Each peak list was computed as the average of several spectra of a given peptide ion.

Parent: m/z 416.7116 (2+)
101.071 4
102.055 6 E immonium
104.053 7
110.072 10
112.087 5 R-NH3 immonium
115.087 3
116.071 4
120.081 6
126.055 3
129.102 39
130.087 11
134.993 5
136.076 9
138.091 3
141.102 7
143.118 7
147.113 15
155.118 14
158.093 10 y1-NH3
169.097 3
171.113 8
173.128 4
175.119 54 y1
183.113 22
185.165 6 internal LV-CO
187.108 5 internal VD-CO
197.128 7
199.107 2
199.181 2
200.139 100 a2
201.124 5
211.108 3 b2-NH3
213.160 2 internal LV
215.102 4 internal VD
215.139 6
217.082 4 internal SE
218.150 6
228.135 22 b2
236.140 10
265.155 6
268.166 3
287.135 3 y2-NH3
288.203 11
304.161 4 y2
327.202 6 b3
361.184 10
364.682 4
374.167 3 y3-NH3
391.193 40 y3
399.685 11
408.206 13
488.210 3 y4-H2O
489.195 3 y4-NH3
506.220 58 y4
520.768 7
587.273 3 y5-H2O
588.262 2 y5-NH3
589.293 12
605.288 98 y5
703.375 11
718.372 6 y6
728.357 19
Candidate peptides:
#1 NLVDSER (99%)
PTMs: none
Elemental formula: C33H57N11O14
Calculated monoisotopic mass: 831.4086 Da
Share of listed intensity explained: 58%
Bond coverage: 6 of 6
Protein: Ribosomal protein uS12 methylthiotransferase RimO (rimO, P0AEI4)
Protein positions: 20-26
Organism: Escherichia coli
Residues the ladder does not order: none

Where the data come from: Organism(s): Escherichia coli. Tandem mass spectra were obtained by HCD.